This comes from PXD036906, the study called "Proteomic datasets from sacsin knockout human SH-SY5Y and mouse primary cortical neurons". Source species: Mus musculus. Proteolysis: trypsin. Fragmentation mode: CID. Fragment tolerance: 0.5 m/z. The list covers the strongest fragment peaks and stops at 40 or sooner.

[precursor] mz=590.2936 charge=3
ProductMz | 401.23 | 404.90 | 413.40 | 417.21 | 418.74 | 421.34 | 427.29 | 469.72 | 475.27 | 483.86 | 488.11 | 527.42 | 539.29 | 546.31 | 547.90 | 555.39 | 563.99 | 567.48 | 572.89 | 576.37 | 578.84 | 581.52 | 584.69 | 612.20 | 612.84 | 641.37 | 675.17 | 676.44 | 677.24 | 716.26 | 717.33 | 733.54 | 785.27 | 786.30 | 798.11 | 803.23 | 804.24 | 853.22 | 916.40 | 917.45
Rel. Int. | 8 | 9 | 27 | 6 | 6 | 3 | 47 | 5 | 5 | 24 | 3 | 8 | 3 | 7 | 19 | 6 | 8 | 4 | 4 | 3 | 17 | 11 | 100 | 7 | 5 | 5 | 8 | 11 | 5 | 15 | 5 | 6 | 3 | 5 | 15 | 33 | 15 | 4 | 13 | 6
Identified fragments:
| m/z | ion |
|---|---|
| 417.21 | y3 +LER |
| 546.31 | y4 +E |
| 675.17 | y5 +E |
| 803.23 | y6 +Q |
| 916.40 | y7 +L |
| 527.42 | y8++ +H |
| 641.37 | y10++ +NN |
| 488.11 | b2 +[TMT6plex]-EE |
| 716.26 | b4 +NN |
| 853.22 | b5 +H |
| 427.29 | b5++ |
| 483.86 | b6++ +L |
| 547.90 | b7++ +Q |
| 612.20 | b8++ +E |
| 733.54 | b10++ +EL |
| 798.11 | b11++ +E |
| 717.33 | b4 13C |
| 804.24 | y6 13C |
| 917.45 | y7 13C |
Possible identities: {"[TMT6plex]-EENNHLQEELER": 0.99}
Modifications: a TMT 6/10/11-plex tag on the N-terminus
Precursor error: -0.0 ppm
Measured neutral mass: 1767.859 Da